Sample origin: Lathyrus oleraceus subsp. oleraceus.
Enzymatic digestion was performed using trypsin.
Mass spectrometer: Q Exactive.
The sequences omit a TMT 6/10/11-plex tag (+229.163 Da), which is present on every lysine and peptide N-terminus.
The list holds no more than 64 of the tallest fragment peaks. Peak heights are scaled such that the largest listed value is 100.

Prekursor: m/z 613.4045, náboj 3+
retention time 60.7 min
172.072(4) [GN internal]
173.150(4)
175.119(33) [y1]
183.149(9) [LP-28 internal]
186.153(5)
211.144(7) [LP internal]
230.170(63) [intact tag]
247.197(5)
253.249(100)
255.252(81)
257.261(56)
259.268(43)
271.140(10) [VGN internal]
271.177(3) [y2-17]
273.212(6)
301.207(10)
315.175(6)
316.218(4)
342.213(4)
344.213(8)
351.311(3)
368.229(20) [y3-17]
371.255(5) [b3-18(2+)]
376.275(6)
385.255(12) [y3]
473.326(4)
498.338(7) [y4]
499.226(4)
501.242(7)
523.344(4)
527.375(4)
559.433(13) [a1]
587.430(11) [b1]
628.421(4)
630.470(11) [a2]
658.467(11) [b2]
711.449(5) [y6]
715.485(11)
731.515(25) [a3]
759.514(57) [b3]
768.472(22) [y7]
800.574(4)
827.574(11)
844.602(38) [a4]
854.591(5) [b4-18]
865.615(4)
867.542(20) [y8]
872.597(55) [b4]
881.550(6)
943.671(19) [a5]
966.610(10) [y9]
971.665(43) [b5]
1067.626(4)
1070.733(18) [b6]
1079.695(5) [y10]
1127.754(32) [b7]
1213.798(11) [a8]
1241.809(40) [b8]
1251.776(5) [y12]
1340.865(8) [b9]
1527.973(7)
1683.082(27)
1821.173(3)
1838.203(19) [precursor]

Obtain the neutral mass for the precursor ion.
The value is 1837.192 Da, the product of (m/z − 1.00728) and 3.

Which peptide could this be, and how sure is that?
KATLVVGNVLPLR - 99%

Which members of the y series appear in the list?
y1, y3, y4, y6, y7, y8, y9, y10 and y12.